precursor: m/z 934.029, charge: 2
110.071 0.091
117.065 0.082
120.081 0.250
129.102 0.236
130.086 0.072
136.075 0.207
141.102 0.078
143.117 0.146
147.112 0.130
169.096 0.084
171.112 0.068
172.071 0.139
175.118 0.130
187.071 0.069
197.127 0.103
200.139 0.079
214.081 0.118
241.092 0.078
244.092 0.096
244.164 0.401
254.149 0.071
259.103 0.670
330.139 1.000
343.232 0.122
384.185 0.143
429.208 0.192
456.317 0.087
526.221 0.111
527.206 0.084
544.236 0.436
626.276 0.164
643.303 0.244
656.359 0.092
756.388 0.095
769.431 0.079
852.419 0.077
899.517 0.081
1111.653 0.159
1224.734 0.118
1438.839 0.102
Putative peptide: (cam)-SNAVDVIIVDSVAALVPK - fair
Neutral mass: 1866.043 Da
Fragment assignments:
ion	m/z
b3	330.139
b2	259.103
b5	544.236
y2	244.164
b6	643.303
y1-H2O	129.102
b4	429.208
b6-NH3	626.276
int AV-CO	143.117
y1	147.112
y3	343.232
b5-H2O	526.221
int VP	197.127
y14	1438.839
b7	756.388
y4	456.317
b5-NH3	527.206
a1	117.065
y9	899.517
b2-H2O	241.092
y1-NH3	130.086
int AV	171.112

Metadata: Protein digestion was performed with trypsin. Recorded with HCD fragmentation (instrument: Q Exactive HF).